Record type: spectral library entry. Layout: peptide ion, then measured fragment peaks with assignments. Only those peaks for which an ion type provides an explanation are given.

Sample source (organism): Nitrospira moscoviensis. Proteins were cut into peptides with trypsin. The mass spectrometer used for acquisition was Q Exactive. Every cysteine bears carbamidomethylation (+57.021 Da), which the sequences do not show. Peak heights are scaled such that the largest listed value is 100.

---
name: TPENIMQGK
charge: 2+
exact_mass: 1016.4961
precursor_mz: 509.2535
mz_values: [199.107,458.729,204.133,171.112,463.231,690.359,227.102,129.102,819.398,84.081,74.060,84.045,332.190,101.071,315.164,341.143,86.096,104.053,314.181,576.312,147.112,102.055,244.091,130.086,454.227,260.106,357.174,228.133,442.192,339.164,186.123,450.216,449.723,200.139,801.379,328.149,181.096,555.266,310.137,187.107,916.445,713.326,527.278,673.333,585.263,226.081,373.188,446.204,101.107]
intensity_values: [100,100,71,65,63,58,56,53,52,48,46,44,38,36,34,33,29,27,26,25,21,21,18,18,18,17,16,15,14,14,13,12,12,11,11,11,10,10,10,7,7,7,7,5,5,5,5,5,4]
ion: ["b2+","y8++","y2+","a2+","y4+","y6+","internal-PE","y1-H2O+","y7+","immonium K-NH3","a1+","immonium E-H2O","y3+","immonium Q","y3-NH3+","internal-PEN","immonium L/I","immonium M","y3-H2O+","y5+","y1+","immonium E","internal-EN","y1-NH3+","internal-PENI","internal-MQ","internal-ENI","internal-NI","b4+","internal-ENI-H2O","y2-H2O+","y8-NH3++","y8-H2O++","internal-NI-CO","y7-H2O+","b3+","b2-H2O+","b5+","b3-H2O+","y2-NH3+","y8+","internal-PENIMQ","a5+","y6-NH3+","internal-PENIM","internal-EN-H2O","internal-IMQ","y4-NH3+","immonium K"]
Estimated confidence: secure